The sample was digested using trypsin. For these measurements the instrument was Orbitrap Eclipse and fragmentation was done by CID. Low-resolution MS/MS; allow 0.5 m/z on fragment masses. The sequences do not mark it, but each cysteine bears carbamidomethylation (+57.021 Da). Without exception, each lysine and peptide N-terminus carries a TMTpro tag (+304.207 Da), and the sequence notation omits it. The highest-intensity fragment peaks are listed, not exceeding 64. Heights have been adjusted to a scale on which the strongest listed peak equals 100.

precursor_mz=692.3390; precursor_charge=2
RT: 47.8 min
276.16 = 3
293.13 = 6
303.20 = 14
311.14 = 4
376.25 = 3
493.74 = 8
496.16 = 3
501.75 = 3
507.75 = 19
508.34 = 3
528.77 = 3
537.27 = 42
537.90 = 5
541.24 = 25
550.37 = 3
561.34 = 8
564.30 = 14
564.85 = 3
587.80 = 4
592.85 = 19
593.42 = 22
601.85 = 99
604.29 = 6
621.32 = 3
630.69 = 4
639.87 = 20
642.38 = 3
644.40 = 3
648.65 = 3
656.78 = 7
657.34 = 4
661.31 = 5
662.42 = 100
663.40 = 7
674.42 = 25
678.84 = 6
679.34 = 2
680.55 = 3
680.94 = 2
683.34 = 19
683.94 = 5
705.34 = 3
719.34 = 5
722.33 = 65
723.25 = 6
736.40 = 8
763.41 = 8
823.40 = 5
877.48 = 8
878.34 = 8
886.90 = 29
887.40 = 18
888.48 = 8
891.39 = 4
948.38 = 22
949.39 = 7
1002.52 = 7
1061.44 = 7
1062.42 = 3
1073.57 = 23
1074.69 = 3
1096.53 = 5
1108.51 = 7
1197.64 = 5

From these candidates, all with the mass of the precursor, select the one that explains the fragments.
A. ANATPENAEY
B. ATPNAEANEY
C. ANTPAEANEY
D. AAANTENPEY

Answer: A
b and y ions that find a matching peak: 10 for A, 5 for B, 5 for C and 3 for D.

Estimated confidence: 99%
Annotation: 293.13 y2-H2O | 311.14 y2 | 376.25 b1 | 496.16 y4 | 561.34 b3 | 644.40 b4-H2O | 662.42 b4 | 663.40 b4 M+1 | 683.34 prec-H2O^2+ | 705.34 y6-NH3 | 722.33 y6 | 723.25 y6 M+1 | 823.40 y7 | 888.48 b6 | 1002.52 b7 | 1073.57 b8 | 1074.69 b8 M+1